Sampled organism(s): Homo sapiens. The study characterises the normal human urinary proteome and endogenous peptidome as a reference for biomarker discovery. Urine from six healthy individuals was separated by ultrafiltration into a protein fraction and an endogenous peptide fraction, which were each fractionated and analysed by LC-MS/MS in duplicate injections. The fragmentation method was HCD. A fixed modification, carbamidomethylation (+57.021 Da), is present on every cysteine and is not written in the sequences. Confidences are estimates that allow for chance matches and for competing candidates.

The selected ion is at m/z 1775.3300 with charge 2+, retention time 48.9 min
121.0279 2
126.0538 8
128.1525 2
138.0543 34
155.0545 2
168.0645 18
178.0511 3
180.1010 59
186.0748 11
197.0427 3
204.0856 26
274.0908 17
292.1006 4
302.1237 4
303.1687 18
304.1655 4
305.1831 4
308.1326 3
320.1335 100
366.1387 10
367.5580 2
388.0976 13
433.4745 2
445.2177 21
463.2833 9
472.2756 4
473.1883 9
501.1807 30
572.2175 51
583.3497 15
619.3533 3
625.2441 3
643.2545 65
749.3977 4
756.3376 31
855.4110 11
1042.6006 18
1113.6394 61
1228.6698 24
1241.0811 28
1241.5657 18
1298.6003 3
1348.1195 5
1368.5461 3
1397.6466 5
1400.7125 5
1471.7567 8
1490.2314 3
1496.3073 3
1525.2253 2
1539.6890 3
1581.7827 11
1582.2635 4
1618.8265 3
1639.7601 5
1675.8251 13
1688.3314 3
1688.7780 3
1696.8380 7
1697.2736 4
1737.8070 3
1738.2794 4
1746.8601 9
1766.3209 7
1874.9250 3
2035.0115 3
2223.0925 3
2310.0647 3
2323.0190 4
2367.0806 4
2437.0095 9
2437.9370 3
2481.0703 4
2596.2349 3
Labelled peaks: 388.10 b3; 472.28 y5; 473.19 a4; 501.18 b4; 572.22 b5; 619.35 y6; 625.24 b6-18; 643.25 b6; 756.34 b7; 855.41 b8; 1042.60 y10; 1113.64 y11; 1228.67 y12; 1241.08 y25^2; 1298.60 y26^2; 1348.12 y27^2; 1397.65 y28^2; 1400.71 y14; 1471.76 y15; 1525.23 y31^2; 1539.69 b30^2; 1581.78 y32^2; 1618.83 y16; 1675.83 y17; 1688.33 y34-17^2; 1696.84 y34^2; 1737.81 b34^2; 1746.86 y18; 1766.32 prec-18^2; 2035.01 y20; 2223.09 y22; 2310.06 y23; 2367.08 y24; 2437.01 b24; 2596.23 y26
Possible peptides:
  (ac)-DDDIAALVVDNGSGMCKAGFAGDDAPRAVFPSIVG, 99%
Modifications: acetylation on the N-terminus
Precursor error: -2.7 ppm
Backbone bonds with an ion: 24 of 34
Source protein: Actin, cytoplasmic 1 (ACTB, P60709)
Order not fixed by the main ion series: G14-M15, C16-K17, G22-D23, P26-V29, P31-V34